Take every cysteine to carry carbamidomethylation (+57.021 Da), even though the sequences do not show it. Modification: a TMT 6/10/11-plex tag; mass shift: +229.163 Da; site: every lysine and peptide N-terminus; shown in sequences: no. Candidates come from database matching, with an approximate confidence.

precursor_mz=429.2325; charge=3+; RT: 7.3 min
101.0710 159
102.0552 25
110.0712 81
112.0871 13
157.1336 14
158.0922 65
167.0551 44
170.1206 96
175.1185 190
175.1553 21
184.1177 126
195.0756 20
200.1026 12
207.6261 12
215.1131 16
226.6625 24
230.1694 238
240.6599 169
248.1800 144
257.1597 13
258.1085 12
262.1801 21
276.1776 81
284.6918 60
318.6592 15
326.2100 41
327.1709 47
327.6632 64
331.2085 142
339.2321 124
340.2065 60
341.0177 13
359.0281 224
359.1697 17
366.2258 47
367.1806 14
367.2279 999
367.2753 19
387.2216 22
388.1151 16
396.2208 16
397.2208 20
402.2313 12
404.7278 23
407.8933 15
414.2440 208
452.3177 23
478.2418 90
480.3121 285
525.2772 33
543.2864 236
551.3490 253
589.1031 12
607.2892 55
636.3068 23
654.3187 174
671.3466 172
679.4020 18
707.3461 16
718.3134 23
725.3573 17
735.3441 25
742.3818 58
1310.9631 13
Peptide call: HLAQEM[+15.9949]GVR
Assignment confidence: 0.99
PTMs: oxidation on M6; Calculated mass: 1284.6811 Da; Share of listed intensity explained: 75%; Species: Qipengyuania flava
Ion assignments:
- 175.1185: y1
- 331.2085: y3
- 478.2418: y4
- 607.2892: y5
- 735.3441: y6
- 367.2279: b1
- 184.1177: b1^2
- 480.3121: b2
- 240.6599: b2^2
- 551.3490: b3
- 276.1776: b3^2
- 679.4020: b4
- 340.2065: b4^2
- 404.7278: b5^2
- 158.0922: y1-NH3
- 257.1597: y2-NH3
- 414.2440: y4-CH4SO
- 543.2864: y5-CH4SO
- 671.3466: y6-CH4SO
- 718.3134: y6-NH3
- 359.1697: y6-H2O^2
- 742.3818: y7-CH4SO
- 339.2321: a1
- 452.3177: a2
- 200.1026: int. AQ
- 258.1085: int. QE
- 101.0710: imm. Q
- 102.0552: imm. E
- 110.0712: imm. H
- 112.0871: imm. R-NH3
- 230.1694: cleaved tag

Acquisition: The biological source of the sample is Qipengyuania flava. Conditions of this sample: strain: 21-3; genome: CP032228; material: cells; genotype: wild type; medium: 2216E marine broth in artificial seawater. Protease used: trypsin. Precursors were fragmented using HCD; instrument: Q Exactive Plus.